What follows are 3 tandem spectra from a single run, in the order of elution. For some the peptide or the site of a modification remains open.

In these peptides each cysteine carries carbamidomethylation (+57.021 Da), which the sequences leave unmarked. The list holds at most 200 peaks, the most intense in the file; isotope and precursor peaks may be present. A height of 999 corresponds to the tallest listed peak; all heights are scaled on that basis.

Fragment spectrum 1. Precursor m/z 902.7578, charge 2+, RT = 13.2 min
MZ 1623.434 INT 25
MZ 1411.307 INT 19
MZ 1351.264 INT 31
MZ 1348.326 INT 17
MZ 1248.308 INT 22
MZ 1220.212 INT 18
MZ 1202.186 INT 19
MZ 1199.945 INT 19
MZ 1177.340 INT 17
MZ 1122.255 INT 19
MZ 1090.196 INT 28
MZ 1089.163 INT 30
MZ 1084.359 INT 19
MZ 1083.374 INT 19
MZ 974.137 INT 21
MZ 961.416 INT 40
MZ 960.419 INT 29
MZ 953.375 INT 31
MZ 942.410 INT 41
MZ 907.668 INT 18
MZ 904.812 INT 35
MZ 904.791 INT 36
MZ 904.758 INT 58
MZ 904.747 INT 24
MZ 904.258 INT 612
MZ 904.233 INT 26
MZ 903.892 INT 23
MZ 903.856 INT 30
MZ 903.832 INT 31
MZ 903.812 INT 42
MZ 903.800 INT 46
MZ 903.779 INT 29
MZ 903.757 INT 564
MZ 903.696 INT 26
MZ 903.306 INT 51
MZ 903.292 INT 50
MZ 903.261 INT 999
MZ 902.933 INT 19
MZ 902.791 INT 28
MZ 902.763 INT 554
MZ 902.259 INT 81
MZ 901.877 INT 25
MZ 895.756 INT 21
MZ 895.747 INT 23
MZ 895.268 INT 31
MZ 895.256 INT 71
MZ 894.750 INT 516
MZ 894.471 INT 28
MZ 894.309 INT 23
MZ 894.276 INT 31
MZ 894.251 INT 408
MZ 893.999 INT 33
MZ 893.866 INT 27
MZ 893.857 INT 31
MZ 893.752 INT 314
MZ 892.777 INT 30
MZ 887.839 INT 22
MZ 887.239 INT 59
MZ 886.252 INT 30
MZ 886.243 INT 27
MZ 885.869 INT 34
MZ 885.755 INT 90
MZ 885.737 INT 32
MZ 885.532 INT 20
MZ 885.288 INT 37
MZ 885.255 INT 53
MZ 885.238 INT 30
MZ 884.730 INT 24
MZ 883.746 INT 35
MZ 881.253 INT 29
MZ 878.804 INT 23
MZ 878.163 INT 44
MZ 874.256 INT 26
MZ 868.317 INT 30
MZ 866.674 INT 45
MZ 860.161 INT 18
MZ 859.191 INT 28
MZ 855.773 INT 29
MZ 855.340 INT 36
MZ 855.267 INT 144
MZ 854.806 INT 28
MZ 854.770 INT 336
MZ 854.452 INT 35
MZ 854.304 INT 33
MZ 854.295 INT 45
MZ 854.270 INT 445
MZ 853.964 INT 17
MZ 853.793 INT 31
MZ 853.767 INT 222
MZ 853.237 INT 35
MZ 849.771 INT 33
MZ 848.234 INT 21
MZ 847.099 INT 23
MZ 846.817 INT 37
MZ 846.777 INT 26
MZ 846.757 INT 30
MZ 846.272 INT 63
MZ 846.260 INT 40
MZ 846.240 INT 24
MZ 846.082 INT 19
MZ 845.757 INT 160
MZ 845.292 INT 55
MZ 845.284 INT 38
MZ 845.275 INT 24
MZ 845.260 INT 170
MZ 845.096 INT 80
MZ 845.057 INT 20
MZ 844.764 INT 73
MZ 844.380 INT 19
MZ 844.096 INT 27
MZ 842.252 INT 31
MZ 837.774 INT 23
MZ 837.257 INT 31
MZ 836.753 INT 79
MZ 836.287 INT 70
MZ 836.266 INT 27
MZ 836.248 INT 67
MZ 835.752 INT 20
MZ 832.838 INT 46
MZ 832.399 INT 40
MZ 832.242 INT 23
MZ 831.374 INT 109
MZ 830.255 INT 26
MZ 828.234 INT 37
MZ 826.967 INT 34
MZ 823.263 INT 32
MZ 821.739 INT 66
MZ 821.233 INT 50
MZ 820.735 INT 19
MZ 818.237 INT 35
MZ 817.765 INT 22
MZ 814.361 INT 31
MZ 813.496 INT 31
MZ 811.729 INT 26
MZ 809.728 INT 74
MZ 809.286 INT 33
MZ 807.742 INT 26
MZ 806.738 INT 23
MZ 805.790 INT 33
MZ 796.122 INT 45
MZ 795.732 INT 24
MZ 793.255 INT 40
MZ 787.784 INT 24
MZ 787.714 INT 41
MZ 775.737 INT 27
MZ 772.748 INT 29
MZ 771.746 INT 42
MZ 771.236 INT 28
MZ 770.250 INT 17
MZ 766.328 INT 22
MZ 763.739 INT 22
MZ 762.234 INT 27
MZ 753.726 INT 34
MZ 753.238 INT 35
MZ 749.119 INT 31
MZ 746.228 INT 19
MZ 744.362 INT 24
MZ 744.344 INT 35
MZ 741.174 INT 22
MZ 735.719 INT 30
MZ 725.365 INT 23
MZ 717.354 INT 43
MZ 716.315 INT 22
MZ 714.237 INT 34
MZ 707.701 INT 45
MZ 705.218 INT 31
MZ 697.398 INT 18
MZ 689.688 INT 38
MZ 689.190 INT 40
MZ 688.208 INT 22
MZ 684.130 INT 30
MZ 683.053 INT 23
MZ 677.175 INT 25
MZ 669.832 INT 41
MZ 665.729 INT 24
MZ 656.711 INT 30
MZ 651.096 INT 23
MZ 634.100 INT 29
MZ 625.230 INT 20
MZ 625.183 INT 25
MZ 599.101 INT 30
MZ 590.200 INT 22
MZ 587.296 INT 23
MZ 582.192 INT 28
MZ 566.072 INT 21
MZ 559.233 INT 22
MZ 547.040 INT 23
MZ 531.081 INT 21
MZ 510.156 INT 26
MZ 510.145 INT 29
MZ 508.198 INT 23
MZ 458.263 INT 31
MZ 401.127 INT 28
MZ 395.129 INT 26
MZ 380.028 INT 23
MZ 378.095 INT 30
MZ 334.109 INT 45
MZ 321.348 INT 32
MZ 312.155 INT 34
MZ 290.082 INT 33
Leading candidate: not identified

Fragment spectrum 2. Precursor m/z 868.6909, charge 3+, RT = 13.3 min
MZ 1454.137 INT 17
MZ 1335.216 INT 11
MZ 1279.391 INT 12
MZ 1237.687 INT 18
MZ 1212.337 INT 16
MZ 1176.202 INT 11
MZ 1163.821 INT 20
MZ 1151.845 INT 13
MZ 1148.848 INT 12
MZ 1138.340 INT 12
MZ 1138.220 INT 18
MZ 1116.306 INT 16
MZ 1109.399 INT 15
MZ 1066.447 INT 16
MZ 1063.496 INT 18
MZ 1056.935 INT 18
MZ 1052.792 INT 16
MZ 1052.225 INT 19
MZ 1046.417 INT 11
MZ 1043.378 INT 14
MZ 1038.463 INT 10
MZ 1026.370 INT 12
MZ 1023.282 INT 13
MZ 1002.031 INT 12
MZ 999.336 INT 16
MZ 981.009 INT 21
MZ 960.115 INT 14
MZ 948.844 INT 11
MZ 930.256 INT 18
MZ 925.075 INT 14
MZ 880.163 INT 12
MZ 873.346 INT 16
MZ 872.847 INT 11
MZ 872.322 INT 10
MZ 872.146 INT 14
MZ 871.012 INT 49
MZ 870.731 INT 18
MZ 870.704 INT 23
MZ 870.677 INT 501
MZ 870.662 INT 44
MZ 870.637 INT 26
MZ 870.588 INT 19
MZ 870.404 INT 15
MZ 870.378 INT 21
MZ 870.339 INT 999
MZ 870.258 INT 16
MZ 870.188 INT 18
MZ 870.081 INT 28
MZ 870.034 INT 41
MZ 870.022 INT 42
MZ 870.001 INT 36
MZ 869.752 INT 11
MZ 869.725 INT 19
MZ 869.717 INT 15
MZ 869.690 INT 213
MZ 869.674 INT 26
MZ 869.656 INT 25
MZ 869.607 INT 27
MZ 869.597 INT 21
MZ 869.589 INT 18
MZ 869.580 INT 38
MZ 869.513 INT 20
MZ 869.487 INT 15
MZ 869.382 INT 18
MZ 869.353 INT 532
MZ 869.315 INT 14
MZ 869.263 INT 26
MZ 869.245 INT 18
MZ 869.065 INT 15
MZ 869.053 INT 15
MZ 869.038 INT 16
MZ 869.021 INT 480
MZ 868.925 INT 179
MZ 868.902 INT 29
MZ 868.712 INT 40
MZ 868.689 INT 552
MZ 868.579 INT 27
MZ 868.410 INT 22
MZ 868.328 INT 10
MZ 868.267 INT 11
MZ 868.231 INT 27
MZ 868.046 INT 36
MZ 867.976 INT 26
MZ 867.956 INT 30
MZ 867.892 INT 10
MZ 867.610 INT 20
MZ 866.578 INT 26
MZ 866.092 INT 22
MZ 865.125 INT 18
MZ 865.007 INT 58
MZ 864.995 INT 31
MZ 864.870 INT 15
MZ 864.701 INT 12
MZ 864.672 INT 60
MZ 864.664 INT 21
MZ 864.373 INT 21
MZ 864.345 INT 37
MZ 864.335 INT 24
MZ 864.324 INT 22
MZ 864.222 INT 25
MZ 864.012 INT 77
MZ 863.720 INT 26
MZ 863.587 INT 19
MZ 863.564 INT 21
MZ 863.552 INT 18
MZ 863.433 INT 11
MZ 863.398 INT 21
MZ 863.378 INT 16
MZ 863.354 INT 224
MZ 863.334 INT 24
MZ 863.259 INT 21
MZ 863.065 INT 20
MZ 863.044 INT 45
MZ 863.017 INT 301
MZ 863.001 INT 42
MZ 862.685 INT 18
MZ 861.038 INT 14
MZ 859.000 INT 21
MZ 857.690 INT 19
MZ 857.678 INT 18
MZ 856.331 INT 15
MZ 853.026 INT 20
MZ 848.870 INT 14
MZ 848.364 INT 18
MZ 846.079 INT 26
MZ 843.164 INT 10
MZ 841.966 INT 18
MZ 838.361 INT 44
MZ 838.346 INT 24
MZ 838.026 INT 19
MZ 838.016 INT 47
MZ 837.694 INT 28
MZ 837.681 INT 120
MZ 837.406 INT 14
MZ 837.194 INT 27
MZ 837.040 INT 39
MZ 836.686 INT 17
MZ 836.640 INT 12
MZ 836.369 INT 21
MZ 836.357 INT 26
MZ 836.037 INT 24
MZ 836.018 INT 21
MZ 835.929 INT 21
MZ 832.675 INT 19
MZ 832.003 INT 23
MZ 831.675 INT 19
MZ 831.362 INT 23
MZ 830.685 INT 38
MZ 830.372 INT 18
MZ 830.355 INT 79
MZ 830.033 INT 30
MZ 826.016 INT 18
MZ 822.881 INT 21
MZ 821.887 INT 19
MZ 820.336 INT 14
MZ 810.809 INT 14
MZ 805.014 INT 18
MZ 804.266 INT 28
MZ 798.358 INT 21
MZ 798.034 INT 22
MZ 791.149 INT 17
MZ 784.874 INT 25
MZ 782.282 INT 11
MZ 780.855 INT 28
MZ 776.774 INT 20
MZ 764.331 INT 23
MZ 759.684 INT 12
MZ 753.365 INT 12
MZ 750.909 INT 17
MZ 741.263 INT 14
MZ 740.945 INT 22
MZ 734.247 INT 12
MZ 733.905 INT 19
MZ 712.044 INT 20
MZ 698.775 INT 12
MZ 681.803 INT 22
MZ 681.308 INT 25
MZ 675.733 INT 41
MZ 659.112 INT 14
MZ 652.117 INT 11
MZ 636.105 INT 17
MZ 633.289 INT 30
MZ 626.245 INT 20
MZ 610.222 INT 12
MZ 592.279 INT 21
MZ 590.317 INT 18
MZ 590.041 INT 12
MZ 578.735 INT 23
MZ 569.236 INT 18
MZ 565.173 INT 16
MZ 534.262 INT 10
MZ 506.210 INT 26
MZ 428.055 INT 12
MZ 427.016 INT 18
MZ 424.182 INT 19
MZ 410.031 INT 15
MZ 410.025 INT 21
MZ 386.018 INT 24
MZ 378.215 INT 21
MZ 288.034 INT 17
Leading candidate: unidentified

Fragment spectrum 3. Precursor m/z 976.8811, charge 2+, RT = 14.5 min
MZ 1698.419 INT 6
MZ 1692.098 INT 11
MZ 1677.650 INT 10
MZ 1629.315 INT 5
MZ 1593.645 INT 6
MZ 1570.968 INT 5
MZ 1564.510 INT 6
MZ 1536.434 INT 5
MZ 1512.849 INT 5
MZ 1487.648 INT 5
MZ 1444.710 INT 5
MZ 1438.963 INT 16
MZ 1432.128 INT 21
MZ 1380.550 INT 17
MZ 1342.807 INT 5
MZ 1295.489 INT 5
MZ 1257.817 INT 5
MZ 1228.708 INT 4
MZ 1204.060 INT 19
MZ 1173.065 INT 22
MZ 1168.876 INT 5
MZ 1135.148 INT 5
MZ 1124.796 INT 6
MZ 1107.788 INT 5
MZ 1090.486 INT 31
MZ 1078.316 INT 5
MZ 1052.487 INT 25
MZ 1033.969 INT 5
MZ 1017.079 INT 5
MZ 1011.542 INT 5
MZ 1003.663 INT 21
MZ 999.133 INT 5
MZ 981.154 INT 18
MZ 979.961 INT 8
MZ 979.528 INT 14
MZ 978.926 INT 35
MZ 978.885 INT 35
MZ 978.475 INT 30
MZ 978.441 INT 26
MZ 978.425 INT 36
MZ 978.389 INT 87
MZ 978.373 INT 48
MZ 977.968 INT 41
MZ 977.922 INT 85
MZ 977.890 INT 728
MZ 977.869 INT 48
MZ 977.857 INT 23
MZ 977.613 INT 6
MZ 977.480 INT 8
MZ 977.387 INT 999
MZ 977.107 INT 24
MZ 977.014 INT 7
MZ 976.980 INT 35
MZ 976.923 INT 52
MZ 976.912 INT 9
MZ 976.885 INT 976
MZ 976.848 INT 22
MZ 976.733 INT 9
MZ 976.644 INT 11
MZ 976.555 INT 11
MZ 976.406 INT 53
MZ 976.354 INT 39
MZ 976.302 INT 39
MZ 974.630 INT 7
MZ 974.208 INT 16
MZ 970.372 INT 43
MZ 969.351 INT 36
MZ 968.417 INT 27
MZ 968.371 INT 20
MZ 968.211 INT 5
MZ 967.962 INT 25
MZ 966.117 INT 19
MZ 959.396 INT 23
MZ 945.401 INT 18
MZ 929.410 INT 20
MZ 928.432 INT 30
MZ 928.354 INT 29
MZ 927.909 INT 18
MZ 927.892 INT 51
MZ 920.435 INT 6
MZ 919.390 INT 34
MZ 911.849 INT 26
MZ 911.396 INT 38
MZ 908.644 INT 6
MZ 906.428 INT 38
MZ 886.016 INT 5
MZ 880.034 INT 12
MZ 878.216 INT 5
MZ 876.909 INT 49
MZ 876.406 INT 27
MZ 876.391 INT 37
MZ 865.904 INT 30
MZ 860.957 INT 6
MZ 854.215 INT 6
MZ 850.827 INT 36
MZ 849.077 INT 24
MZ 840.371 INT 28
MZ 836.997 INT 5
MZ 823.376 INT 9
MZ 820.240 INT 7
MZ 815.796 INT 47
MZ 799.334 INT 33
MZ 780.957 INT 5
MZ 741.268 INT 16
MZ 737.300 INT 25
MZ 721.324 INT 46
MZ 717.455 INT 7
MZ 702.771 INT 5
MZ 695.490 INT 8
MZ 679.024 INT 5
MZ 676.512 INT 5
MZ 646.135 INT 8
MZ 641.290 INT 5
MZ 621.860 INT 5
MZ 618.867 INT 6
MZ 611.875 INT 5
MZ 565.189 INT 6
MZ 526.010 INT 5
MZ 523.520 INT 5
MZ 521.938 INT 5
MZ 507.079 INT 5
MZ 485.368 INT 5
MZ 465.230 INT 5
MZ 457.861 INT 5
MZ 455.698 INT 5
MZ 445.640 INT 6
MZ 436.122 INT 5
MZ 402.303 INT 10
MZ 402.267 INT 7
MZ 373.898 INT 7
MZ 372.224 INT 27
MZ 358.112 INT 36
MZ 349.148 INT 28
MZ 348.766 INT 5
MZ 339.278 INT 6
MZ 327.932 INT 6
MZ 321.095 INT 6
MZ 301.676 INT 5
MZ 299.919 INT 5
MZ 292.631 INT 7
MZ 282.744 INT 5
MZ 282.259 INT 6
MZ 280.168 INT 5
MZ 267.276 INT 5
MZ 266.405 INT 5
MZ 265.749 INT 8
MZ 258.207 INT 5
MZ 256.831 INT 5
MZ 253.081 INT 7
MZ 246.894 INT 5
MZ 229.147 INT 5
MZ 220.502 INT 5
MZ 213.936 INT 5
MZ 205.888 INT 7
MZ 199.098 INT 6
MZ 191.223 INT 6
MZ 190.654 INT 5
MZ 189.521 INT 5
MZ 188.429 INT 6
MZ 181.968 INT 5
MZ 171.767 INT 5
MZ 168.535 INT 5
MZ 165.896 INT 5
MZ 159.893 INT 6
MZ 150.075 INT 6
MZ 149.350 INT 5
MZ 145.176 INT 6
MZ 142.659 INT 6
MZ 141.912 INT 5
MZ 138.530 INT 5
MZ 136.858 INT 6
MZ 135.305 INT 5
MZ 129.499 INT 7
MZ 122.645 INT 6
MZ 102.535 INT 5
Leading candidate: unidentified

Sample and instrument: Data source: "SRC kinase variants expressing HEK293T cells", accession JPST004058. Source species: Homo sapiens. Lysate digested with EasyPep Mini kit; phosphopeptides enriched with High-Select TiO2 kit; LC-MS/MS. Digestion: trypsin.